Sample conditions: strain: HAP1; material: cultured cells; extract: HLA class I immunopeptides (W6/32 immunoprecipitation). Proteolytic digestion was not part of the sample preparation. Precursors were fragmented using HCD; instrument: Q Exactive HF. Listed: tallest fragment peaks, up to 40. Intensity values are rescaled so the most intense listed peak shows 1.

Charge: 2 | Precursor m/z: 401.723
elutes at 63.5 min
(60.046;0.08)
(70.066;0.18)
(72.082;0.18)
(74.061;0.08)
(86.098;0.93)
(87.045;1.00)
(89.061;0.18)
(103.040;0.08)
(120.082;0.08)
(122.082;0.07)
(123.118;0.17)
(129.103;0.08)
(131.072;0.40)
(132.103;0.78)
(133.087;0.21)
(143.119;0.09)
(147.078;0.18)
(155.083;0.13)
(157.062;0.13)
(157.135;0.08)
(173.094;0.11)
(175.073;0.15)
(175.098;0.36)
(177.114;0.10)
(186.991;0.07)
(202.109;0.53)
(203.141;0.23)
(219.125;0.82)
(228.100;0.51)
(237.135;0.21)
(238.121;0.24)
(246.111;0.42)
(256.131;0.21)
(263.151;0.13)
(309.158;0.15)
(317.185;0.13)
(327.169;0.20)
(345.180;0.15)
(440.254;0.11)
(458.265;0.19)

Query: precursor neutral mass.
In daltons, 801.431, from (m/z − 1.00728) × 2.

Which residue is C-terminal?
L/I = leucine or isoleucine.

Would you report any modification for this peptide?
No modifications to list.

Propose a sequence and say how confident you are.
1. SSAVPGTAL, 99%

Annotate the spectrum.
mz,ion
60.046,a1
70.066,immonium P
72.082,immonium V
74.061,immonium T
86.098,immonium L/I
132.103,y1
147.078,a2
155.083,int PG
157.062,b2-H2O
173.094,int TA
175.073,b2
203.141,y2
228.100,b3-H2O
238.121,int PGT-H2O
246.111,b3
256.131,int PGT
317.185,a4
327.169,b4-H2O
345.180,b4
440.254,y5-H2O
458.265,y5